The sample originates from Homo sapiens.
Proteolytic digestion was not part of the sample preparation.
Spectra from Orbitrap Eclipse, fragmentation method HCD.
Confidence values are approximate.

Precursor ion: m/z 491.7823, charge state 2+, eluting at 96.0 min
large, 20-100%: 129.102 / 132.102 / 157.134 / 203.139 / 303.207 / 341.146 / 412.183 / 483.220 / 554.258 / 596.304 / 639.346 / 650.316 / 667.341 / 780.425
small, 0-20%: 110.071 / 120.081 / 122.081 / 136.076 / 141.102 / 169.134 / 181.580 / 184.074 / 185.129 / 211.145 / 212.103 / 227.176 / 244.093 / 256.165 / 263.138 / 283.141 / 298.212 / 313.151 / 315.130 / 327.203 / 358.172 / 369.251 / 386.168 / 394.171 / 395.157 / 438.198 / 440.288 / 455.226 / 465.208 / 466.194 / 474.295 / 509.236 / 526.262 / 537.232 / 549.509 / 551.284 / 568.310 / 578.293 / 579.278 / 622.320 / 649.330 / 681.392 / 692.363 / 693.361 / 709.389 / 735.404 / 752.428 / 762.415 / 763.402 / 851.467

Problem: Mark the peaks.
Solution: 132.102 is y1, 667.341 is b7, 203.139 is y2, 554.258 is b6, 412.183 is b4, 341.146 is PNE internal, 483.220 is b5, 596.304 is PNEAAL internal, 639.346 is a7, 780.425 is b8, 650.316 is b7-NH3, 185.129 is y2-H2O, 212.103 is PN internal, 526.262 is a6, 763.402 is b8-NH3, 752.428 is a8, 466.194 is b5-NH3, 395.157 is b4-NH3, 455.226 is a5, 649.330 is b7-H2O, 386.168 is NEAA internal, 537.232 is b6-NH3, 298.212 is y3-H2O, 244.093 is NE internal, 315.130 is NEA internal, 369.251 is AALL internal, 283.141 is b3, 762.415 is b8-H2O, 394.171 is b4-H2O, 465.208 is b5-H2O, 851.467 is b9, 227.176 is LL internal, 141.102 is a2, 256.165 is AAL internal

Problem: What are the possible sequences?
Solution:
#1 APNEAALLAL	confident

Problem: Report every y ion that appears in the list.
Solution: y1 and y2.